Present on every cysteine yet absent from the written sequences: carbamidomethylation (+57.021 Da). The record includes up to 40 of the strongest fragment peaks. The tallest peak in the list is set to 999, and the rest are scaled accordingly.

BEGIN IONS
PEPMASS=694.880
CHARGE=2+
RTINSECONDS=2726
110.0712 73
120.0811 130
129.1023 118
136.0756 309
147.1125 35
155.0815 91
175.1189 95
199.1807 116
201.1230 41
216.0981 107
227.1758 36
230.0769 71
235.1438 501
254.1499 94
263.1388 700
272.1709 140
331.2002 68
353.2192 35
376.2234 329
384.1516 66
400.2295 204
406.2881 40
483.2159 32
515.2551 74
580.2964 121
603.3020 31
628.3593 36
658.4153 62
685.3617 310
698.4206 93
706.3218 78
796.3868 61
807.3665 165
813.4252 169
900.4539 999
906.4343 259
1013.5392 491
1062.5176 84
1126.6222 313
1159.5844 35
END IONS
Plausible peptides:
- YVIISQGLDQPR (confidence 99%)
PTMs: none | Protein: Low-density lipoprotein receptor-related protein 1B (LRP1B, Q9NZR2) | Protein positions: 1988-1999 | Species: Homo sapiens | Neutral mass: 1387.745 Da | Order not fixed by the main ion series: Y1-V2, G7-L8
Peaks accounted for: imm. Y = 136.0756; y1 = 175.1189; int(II-CO) = 199.1807; int(IS) = 201.1230; int(SQ) = 216.0981; int(II) = 227.1758; a2 = 235.1438; b2 = 263.1388; y2 = 272.1709; b3 = 376.2234; y3 = 400.2295; y4 = 515.2551; y6 = 685.3617; y7-NH3 = 796.3868; y7 = 813.4252; y8 = 900.4539; y9 = 1013.5392; y10 = 1126.6222

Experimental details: The sample was prepared from Homo sapiens. Protein digestion was performed with trypsin. The fragmentation method was HCD.